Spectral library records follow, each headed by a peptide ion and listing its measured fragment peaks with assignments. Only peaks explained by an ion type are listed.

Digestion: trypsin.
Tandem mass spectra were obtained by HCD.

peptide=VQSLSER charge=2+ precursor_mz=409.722
591.310; 100.00 [y5]
702.342; 21.81 [y6-NH3]
719.369; 21.46 [y6]
351.183; 18.91 [y6-H2O²⁺]
175.119; 18.21 [y1]
391.194; 15.65 [y3]
228.135; 13.15 [b2]
211.108; 12.72 [b2-NH3]
504.277; 10.58 [y4]
374.167; 7.09 [y3-NH3]
101.071; 6.10 [imm(Q)]
701.358; 5.88 [y6-H2O]
315.167; 4.79 [b3]
173.129; 4.73 [internal SL-CO]
217.082; 4.35 [internal SE]
573.299; 4.10 [y5-H2O]
102.055; 3.86 [imm(E)]
200.139; 3.77 [a2]
304.162; 3.49 [y2]
158.092; 2.95 [y1-NH3]
183.113; 2.39 [internal SL-H2O]
201.124; 2.36 [internal SL]
112.087; 2.30 [imm(R-NH3)]
287.135; 2.19 [y2-NH3]
Est. probability: 0.99

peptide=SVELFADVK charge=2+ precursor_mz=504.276
159.113; 100.00 [a2]
120.081; 40.72 [imm(F)]
187.108; 23.89 [b2]
821.441; 20.85 [y7]
246.181; 17.96 [y2]
334.140; 16.43 [internal FAD]
579.315; 13.70 [y5]
147.113; 13.43 [y1]
129.102; 10.91 [y1-H2O]
692.397; 10.42 [y6]
432.246; 10.00 [y4]
215.139; 7.17 [internal EL-CO]
361.208; 6.98 [y3]
243.134; 6.00 [internal EL]
130.086; 5.93 [y1-NH3]
316.149; 5.43 [b3]
803.432; 4.92 [y7-H2O]
102.055; 4.86 [imm(E)]
447.224; 4.61 [internal LFAD]
372.193; 4.17 [internal ELF-H2O]
201.123; 4.09 [internal VE-CO]
261.160; 3.74 [internal LF]
390.204; 2.72 [internal ELF]
219.113; 2.68 [internal FA]
229.119; 2.64 [internal VE]
433.209; 2.09 [internal FADV]
Est. probability: 0.99

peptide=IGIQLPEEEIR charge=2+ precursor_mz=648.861
772.383; 100.00 [y6]
885.467; 33.86 [y7]
1013.527; 23.74 [y8]
299.171; 18.04 [internal GIQ]
242.150; 14.66 [internal IQ]
412.256; 13.22 [b4]
1183.629; 10.43 [y10]
171.113; 10.19 [b2]
288.203; 10.06 [y2]
386.696; 9.15 [y6²⁺]
101.071; 8.64 [imm(Q)]
546.290; 7.30 [y4]
214.155; 6.87 [internal IQ-CO]
996.501; 6.52 [y8-NH3]
143.118; 6.24 [a2]
284.197; 5.99 [b3]
175.119; 5.88 [y1]
995.516; 4.20 [y8-H2O]
395.229; 3.73 [b4-NH3]
485.188; 3.67 [internal PEEE]
384.259; 3.14 [a4]
525.340; 2.43 [b5]
675.332; 2.38 [y5]
417.245; 2.36 [y3]
598.274; 2.18 [internal PEEEI]
754.372; 2.13 [y6-H2O]
498.261; 2.10 [y8-H2O²⁺]
755.355; 2.04 [y6-NH3]
867.453; 1.96 [y7-H2O]
497.344; 1.93 [a5]
394.246; 1.85 [b4-H2O]
356.144; 1.84 [internal PEE]
355.234; 1.79 [internal IQL]
377.690; 1.78 [y6-H2O²⁺]
1126.611; 1.78 [y9]
227.102; 1.67 [internal PE]
158.092; 1.28 [y1-NH3]
868.435; 1.26 [y7-NH3]
Est. probability: 0.99

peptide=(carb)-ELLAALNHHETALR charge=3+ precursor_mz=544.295
173.056; 100.00 [b1]
616.829; 61.28 [y11²⁺]
726.390; 48.29 [y6]
286.140; 41.14 [b2]
102.055; 33.98 [imm(E)]
581.310; 30.91 [y10²⁺]
673.368; 29.93 [y12²⁺]
145.061; 25.71 [a1]
432.228; 23.55 [y7²⁺]
863.450; 21.00 [y7]
589.330; 19.79 [y5]
977.491; 18.51 [y8]
608.316; 16.11 [y11-NH3²⁺]
175.119; 16.02 [y1]
110.071; 15.23 [imm(H)]
489.249; 12.66 [y8²⁺]
460.289; 12.54 [y4]
185.129; 11.85 [internal LA]
256.166; 10.73 [internal LAA]
363.699; 10.41 [y6²⁺]
199.181; 9.20 [internal LL-CO]
572.797; 9.09 [y10-NH3²⁺]
157.134; 8.60 [internal LA-CO]
729.913; 7.76 [y13²⁺]
399.224; 7.39 [b3]
664.858; 6.91 [y12-NH3²⁺]
537.278; 6.76 [y9-NH3²⁺]
607.823; 6.64 [y11-H2O²⁺]
115.087; 6.44 [internal AA-CO]
143.082; 6.11 [internal AA]
480.736; 5.76 [y8-NH3²⁺]
252.109; 5.68 [internal NH]
227.176; 4.79 [internal LL]
1090.580; 4.79 [y9]
369.251; 3.89 [internal LLAA]
258.145; 3.72 [a2]
359.239; 3.56 [y3]
1232.654; 3.43 [y11]
1161.617; 3.17 [y10]
298.213; 2.87 [internal LLA]
960.467; 2.66 [y8-NH3]
Est. probability: 0.90